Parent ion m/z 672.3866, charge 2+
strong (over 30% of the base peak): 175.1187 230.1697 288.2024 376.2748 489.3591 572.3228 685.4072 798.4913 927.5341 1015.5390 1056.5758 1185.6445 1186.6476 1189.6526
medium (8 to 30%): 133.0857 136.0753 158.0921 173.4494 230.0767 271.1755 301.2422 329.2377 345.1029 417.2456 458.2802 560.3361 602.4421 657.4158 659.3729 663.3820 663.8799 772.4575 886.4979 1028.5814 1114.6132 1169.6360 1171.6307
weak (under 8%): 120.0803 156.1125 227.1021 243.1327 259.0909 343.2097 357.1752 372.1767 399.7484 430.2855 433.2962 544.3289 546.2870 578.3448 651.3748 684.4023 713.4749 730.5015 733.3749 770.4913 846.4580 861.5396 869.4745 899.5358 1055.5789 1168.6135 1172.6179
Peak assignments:
  288.2024 y2
  1056.5758 b7
  685.4072 b4
  927.5341 b6
  175.1187 y1
  230.1697 whole tag
  798.4913 b5
  1015.5390 y8
  572.3228 b3
  886.4979 y7
  329.2377 b1
  417.2456 y3
  458.2802 b2
  663.8799 p-NH3++
  301.2422 a1
  657.4158 a4
  271.1755 y2-NH3
  158.0921 y1-NH3
  1028.5814 a7
  659.3729 y5
  772.4575 y6
  663.3820 p-H2O++
  899.5358 a6
  259.0909 int. EE
  544.3289 a3
  546.2870 y4
  869.4745 y7-NH3
  243.1327 int. LE
  770.4913 a5
  430.2855 a2
  357.1752 int. ENL
  372.1767 int. LEE
Best candidate: [TMT6plex]-VENLLEELR, 99%
Elemental formula: C56[13C]4H103N14[15N]O19 | Calculated mass: 1342.7659 Da | Error: -5.4 ppm | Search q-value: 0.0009 | Stretches of unproven order: none

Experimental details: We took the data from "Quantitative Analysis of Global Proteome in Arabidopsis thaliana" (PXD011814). Sample origin: Arabidopsis thaliana. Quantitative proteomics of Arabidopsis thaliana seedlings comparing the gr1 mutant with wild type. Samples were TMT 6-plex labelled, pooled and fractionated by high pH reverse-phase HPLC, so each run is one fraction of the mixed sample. Recorded for this sample: material: seedling. Digestion was done with trypsin. Instrument and fragmentation method: Q Exactive, HCD.